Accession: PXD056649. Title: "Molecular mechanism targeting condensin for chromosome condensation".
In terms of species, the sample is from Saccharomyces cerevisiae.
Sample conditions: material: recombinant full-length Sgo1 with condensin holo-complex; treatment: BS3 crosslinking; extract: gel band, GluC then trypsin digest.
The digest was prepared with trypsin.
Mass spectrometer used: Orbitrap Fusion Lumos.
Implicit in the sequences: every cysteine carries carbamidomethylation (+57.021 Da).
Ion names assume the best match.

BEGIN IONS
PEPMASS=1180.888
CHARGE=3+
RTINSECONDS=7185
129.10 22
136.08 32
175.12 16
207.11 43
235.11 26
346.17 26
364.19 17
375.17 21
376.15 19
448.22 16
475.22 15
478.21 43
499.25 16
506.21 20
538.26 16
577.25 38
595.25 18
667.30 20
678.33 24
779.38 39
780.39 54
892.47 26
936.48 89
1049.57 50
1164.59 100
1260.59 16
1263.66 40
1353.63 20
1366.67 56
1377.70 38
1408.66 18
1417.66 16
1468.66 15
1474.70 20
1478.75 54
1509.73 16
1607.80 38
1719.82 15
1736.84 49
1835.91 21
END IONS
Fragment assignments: {"y4": 478.21, "y6": 678.33, "y7": 779.38, "y8": 892.47, "y12": 1366.67, "b2": 235.11, "b6": 595.25, "y15-NH3": 1719.82, "y25-NH3 2+": 1408.66, "b4-H2O": 375.17, "b5-H2O": 506.21, "b6-H2O": 577.25, "a2": 207.11, "internal PYD": 376.15, "internal PYDV": 475.22, "immonium Y": 136.08}
Top hit: SFTGMAIQSVVMANDHDQELPYDVITSLKSDE (confidence 90%)
Mods: none
Molecular formula: C152H238N38O55S2
Calculated mass: 3539.6436 Da
Explained intensity: 37%
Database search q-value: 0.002
Protein match: Coatomer subunit delta (RET2, P43621)